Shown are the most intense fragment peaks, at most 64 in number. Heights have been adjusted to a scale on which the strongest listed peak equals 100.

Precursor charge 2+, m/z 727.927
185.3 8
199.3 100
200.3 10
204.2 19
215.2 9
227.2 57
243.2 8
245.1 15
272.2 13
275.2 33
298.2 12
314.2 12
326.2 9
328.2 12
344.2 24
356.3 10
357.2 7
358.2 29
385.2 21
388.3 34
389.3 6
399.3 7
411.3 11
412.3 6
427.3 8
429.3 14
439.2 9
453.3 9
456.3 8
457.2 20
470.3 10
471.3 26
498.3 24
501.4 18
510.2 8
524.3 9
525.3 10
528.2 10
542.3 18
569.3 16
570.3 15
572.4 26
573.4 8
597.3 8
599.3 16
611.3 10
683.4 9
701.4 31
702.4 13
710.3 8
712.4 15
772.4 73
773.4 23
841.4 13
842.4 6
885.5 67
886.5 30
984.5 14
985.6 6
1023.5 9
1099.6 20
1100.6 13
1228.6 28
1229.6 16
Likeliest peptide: LLEDVLAEALLAGK (prob. 99%)
Molecular formula: C66H115N15O21; Theoretical neutral mass: 1453.8392 Da; Explained intensity: 63%; Bonds covered: 11 of 13; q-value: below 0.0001; Stretches of unproven order: G13-K14
Explained peaks:
185.3 8 n/a
199.3 100 a2
200.3 10 n/a
204.2 19 y2
215.2 9 n/a
227.2 57 b2
243.2 8 n/a
245.1 15 n/a
272.2 13 n/a
275.2 33 y3
298.2 12 n/a
314.2 12 n/a
326.2 9 n/a
328.2 12 a3
344.2 24 n/a
356.3 10 b3
357.2 7 n/a
358.2 29 n/a
385.2 21 n/a
388.3 34 y4
389.3 6 y4 13C
399.3 7 n/a
411.3 11 n/a
412.3 6 n/a
427.3 8 n/a
429.3 14 n/a
439.2 9 n/a
453.3 9 b4-H2O
456.3 8 n/a
457.2 20 n/a
470.3 10 n/a
471.3 26 b4
498.3 24 n/a
501.4 18 y5
510.2 8 n/a
524.3 9 n/a
525.3 10 n/a
528.2 10 n/a
542.3 18 a5
569.3 16 n/a
570.3 15 b5
572.4 26 y6
573.4 8 y6 13C
597.3 8 n/a
599.3 16 n/a
611.3 10 n/a
683.4 9 b6
701.4 31 y7
702.4 13 y7 13C
710.3 8 n/a
712.4 15 n/a
772.4 73 y8
773.4 23 y8 13C
841.4 13 n/a
842.4 6 n/a
885.5 67 y9
886.5 30 y9 13C
984.5 14 y10
985.6 6 y10 13C
1023.5 9 n/a
1099.6 20 y11
1100.6 13 y11 13C
1228.6 28 y12
1229.6 16 y12 13C

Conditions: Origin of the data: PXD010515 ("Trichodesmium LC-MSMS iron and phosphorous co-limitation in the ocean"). This one is from Trichodesmium erythraeum IMS101. Conditions of this sample: strain: IMS101. Protein digestion was performed with trypsin. Instrument | Orbitrap Fusion. Fragment tolerance: 0.5 m/z.